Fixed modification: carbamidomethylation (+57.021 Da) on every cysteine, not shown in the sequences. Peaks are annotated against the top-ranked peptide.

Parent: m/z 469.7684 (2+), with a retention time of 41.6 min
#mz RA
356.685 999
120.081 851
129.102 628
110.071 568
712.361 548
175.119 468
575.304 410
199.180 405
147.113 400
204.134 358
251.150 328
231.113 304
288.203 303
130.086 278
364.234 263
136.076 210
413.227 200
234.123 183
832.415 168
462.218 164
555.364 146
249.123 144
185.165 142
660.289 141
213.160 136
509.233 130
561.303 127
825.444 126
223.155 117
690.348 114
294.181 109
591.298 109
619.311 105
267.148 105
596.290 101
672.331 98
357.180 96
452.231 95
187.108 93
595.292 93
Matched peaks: 147.113 (y1 +K); 204.134 (y2 +G); 462.218 (y4 +EE); 575.304 (y5 +L); 712.361 (y6 +H); 356.685 (y6++); 825.444 (y7 +L); 413.227 (y7++); 364.234 (b3 +LLH); 129.102 (y1-H2O); 130.086 (y1-NH3); 187.108 (y2-NH3); 199.180 (a2); 223.155 (internal LH-CO); 251.150 (internal LH); 509.233 (internal HLEE); 110.071 (imm H)
Proposed peptide: LLHLEEGK, very high
Modified residues: none
Elemental formula: C42H71N11O13
Monoisotopic mass: 937.5233 Da
Error: -1.1 ppm
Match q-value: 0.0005
Precursor neutral mass: 937.522 Da
Specificity: one end was not made by the enzyme

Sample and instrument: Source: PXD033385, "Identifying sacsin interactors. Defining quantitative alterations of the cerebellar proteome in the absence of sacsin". Species in the dataset: Homo sapiens and Mus musculus. The sample: strain: C57BL/6; material: cerebellum; genotype: wild type; extract: whole tissue lysate (8 M urea); method: Orbitrap Exploris 480. Protein digestion was performed with trypsin. The data were collected using HCD fragmentation.